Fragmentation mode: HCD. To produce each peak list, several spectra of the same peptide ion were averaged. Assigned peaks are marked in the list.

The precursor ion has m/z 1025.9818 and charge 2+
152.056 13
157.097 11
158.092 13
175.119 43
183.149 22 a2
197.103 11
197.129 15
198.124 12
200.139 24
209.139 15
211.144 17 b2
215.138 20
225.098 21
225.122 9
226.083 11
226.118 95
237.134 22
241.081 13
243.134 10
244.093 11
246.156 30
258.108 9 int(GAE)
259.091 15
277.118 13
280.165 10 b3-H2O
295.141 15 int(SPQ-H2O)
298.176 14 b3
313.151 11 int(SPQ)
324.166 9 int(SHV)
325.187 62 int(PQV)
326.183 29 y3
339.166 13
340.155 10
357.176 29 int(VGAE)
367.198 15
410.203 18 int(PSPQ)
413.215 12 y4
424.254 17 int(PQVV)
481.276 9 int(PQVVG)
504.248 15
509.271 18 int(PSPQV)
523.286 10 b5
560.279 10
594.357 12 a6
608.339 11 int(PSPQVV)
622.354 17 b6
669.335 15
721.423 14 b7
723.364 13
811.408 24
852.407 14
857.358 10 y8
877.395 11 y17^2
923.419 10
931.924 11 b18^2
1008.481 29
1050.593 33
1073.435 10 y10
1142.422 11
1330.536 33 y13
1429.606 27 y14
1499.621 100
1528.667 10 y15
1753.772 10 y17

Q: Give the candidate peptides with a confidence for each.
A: LPSPQVVGAESEEEDASHVA - 99%